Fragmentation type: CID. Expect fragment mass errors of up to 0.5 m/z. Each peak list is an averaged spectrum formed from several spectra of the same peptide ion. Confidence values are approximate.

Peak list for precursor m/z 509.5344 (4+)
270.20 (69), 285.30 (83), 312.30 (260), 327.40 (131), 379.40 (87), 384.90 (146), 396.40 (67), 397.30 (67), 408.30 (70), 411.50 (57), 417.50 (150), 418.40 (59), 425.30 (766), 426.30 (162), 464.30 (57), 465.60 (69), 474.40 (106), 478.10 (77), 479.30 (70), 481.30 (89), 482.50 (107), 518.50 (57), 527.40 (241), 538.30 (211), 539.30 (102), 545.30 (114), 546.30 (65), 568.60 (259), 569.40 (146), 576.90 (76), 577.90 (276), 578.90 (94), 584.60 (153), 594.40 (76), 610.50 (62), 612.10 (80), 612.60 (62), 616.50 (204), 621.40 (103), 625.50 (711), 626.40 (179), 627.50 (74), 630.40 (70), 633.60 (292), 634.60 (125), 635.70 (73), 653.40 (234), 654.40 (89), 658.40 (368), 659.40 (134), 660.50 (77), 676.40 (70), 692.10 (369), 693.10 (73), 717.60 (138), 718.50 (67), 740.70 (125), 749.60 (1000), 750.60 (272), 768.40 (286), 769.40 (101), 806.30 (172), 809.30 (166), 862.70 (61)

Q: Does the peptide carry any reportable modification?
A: Yes. The peptide carries the following: oxidation on M4.

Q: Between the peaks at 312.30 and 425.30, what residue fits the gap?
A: The interval measures 113.00 and matches leucine or isoleucine (L/I), residue mass 113.08.

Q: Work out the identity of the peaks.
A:
| m/z | ion |
|---|---|
| 285.30 | b2 |
| 312.30 | y2 |
| 327.40 | y5^2 |
| 408.30 | y3-17 |
| 425.30 | y3 |
| 426.30 | y3 M+1 |
| 527.40 | y9^2 or b9^2 |
| 538.30 | y4 |
| 545.30 | b4 |
| 576.90 | y10^2 |
| 577.90 | b10^2 |
| 625.50 | y11^2 |
| 630.40 | a5 |
| 653.40 | y5 |
| 654.40 | y5 M+1 |
| 658.40 | b5 |
| 659.40 | b5 M+1 |
| 692.10 | b12^2 |
| 749.60 | b13^2 |
| 768.40 | y6 |
| 806.30 | b14^2 |
| 862.70 | b15^2 |

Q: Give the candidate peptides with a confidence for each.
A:
1) HFLM[+15.9949]IKPVATLDDILHR: 99%

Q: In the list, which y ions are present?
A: y2, y3, y4, y5, y6, y10 and y11.